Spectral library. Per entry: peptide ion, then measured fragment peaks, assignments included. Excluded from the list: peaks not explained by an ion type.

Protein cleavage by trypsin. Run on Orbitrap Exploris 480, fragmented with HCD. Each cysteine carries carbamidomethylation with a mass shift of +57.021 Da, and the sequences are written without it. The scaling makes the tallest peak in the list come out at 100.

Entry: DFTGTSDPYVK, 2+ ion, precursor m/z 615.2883
129.102=23 <y(1)-18>
130.086=20 <y(1)-17>
131.082=4 <int TG-28>
136.076=31 <imm. Y>
141.066=3 <int TG-18>
147.113=31 <y(1)>
159.077=8 <int TG>
228.171=3 <y(2)-18>
233.129=7 <int PY-28>
235.108=100 <a(2)>
246.181=16 <y(2)>
261.124=18 <int PY>
263.103=19 <b(2)>
346.140=4 <b(3)-18>
360.192=10 <int PYV>
364.150=3 <b(3)>
376.150=3 <int DPY>
409.244=4 <y(3)>
424.711=3 <y(8)-18(2+)>
506.298=59 <y(4)>
621.325=4 <y(5)>
708.359=8 <y(6)>
809.404=8 <y(7)>
848.415=4 <y(8)-18>
866.425=19 <y(8)>
949.469=4 <y(9)-18>
967.474=15 <y(9)>
Confidence: very strong

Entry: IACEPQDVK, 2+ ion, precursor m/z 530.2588
129.102=69 <y(1)-18>
130.086=66 <y(1)-17>
133.043=14 <imm. C(cam)>
147.113=100 <y(1)>
157.134=22 <a(2)>
185.128=11 <b(2)>
246.181=31 <y(2)>
341.146=24 <int PQD>
361.209=6 <y(3)>
440.214=7 <int PQDV>
586.320=40 <y(5)>
875.392=10 <y(7)>
946.428=12 <y(8)>
Confidence: very strong

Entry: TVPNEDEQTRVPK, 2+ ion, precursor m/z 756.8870
173.129=55 <a(2)>
184.108=5 <int PN-28>
201.123=10 <b(2)>
212.103=20 <int PN>
226.155=6 <y(2)-18>
244.093=2 <int NE>
244.166=32 <y(2)>
341.146=10 <int PNE>
343.234=3 <y(3)>
456.173=8 <int PNED>
499.335=4 <y(4)>
542.277=1 <y(9)-18(2+)>
551.281=2 <y(9)(2+)>
585.215=3 <int PNEDE>
599.789=3 <y(10)-17(2+)>
600.385=7 <y(5)>
608.302=12 <y(10)(2+)>
647.823=7 <y(11)-18(2+)>
648.317=16 <y(11)-17(2+)>
656.829=100 <y(11)(2+)>
706.364=2 <y(12)(2+)>
728.442=8 <y(6)>
839.474=2 <y(7)-18>
857.483=16 <y(7)>
972.516=16 <y(8)>
1083.543=3 <y(9)-18>
1101.554=17 <y(9)>
1170.540=3 <b(10)>
1197.593=2 <y(10)-18>
1198.574=4 <y(10)-17>
1215.597=20 <y(10)>
1241.613=3 <a(11)>
1269.607=2 <b(11)>
1294.640=2 <y(11)-18>
1295.626=4 <y(11)-17>
1312.650=47 <y(11)>
Confidence: very strong

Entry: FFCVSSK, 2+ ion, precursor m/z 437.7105
120.081=100 <imm. F>
129.102=5 <y(1)-18>
130.086=2 <y(1)-17>
133.043=4 <imm. C(cam)>
147.113=5 <y(1)>
216.134=1 <y(2)-18>
232.111=8 <int CV-28>
234.145=6 <y(2)>
260.106=5 <int CV>
267.149=14 <a(2)>
295.144=2 <b(2)>
303.166=2 <y(3)-18>
308.106=6 <int FC>
321.177=16 <y(3)>
329.128=2 <int CVS-18>
347.138=3 <int CVS>
407.175=1 <int FCV>
420.245=6 <y(4)>
562.264=1 <y(5)-18>
563.251=1 <y(5)-17>
580.276=16 <y(5)>
727.344=9 <y(6)>
Confidence: very strong